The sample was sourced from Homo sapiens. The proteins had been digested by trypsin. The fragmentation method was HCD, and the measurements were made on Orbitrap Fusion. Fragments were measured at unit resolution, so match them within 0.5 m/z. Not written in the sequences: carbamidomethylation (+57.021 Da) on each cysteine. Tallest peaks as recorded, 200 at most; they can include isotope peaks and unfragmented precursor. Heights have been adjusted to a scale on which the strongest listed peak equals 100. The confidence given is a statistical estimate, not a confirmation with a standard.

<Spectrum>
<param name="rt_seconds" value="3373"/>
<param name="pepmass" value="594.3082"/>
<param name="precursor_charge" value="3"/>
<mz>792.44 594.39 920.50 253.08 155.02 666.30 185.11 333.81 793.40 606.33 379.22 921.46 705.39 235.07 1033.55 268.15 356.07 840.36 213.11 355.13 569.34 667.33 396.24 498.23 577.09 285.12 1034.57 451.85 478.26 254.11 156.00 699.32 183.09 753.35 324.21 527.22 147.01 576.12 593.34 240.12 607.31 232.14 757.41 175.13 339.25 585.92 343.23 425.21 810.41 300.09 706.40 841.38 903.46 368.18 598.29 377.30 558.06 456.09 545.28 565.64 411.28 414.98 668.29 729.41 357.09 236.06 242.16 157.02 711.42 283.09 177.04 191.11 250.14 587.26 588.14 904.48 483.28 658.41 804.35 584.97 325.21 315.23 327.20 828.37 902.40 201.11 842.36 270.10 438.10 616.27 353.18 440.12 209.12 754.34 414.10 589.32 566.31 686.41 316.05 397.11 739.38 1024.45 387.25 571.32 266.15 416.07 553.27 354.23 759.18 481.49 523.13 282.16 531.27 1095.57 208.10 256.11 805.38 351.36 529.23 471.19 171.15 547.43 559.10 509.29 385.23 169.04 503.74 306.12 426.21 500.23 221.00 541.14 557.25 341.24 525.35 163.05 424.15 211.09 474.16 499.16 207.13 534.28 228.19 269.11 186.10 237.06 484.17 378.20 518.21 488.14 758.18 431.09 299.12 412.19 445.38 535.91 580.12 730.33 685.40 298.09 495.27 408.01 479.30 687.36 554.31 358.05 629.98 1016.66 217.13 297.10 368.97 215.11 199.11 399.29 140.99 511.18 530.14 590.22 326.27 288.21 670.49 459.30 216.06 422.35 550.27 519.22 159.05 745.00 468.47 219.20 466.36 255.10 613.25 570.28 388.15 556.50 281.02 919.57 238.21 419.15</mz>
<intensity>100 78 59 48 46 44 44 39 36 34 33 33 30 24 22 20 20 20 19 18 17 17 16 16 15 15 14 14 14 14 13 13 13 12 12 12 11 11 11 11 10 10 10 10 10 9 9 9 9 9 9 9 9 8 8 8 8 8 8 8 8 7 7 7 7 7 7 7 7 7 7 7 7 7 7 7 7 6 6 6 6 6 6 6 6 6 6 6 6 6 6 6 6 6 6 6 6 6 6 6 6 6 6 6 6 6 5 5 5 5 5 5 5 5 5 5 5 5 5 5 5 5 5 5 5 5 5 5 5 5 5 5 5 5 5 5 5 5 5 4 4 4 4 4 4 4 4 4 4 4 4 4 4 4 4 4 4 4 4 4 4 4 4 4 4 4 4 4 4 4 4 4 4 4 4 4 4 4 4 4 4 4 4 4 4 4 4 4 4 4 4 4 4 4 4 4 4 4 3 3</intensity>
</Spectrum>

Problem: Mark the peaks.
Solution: {"253.08": "y(2) +PH", "324.21": "y(3) +A", "498.23": "y(5) +SS", "569.34": "y(6) +A", "666.30": "y(7) +P", "333.81": "y(7)++", "753.35": "y(8) +S", "840.36": "y(9) +S", "1024.45": "y(11) +AL", "1095.57": "y(12) +A", "213.11": "b(2) +VL", "300.09": "b(3) +S", "587.26": "b(6) +ASE", "757.41": "b(8) +VA", "379.22": "b(8)++", "235.07": "y(2)-H2O", "810.41": "b(9)-H2O", "185.11": "a(2)", "343.23": "a(4)", "499.16": "y(5) iso1", "570.28": "y(6) iso1", "667.33": "y(7) iso1", "754.34": "y(8) iso1"}

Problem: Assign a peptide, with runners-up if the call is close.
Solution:
1) VLSASEVAALSSPASSAPH | 99%

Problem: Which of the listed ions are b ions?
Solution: b2, b3, b6 and b8.

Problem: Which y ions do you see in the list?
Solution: y2, y3, y5, y6, y7, y8, y9, y11 and y12.

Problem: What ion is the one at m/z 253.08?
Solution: That peak, m/z 253.08, is y(2): the last 2 residues (PH), charge 1+.